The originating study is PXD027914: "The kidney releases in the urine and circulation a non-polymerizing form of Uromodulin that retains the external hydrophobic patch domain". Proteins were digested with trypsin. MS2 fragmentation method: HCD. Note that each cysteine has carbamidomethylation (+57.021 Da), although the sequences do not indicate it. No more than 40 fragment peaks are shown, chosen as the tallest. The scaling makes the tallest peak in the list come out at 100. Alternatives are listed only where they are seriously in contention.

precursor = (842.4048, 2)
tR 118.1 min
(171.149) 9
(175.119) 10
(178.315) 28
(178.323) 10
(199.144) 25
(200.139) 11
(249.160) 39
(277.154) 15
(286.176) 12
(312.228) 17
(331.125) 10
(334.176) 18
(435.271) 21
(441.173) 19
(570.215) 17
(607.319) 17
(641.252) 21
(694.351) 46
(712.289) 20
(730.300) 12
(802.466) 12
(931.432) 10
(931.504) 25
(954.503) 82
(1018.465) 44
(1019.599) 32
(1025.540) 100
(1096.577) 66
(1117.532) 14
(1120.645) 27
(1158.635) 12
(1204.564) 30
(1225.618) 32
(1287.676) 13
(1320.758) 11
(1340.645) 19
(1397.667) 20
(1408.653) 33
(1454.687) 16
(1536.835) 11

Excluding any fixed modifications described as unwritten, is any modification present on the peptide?
Nope.

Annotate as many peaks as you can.
175.119 is y(1); 331.125 is internal TGGD; 435.271 is y(3); 441.173 is b(6)-H2O; 570.215 is b(7)-H2O; 607.319 is y(5); 641.252 is b(8)-H2O; 694.351 is y(6); 712.289 is b(9)-H2O; 730.300 is b(9); 954.503 is y(8); 1025.540 is y(9); 1096.577 is y(10); 1225.618 is y(11); 1340.645 is y(12); 1397.667 is y(13); 1454.687 is y(14)

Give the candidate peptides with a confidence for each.
AGTGGDEAAIFSGDLFR (99%)

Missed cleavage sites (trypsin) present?
No missed cleavages.

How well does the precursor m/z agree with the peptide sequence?
Calculated m/z: 842.4023; error: +3.0 ppm.

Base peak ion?
The ion observed at m/z 1025.540 is y(9). It represents the last 9 residues (AIFSGDLFR), charge 1+.

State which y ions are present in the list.
y1, y3, y5, y6, y8, y9, y10, y11, y12, y13 and y14.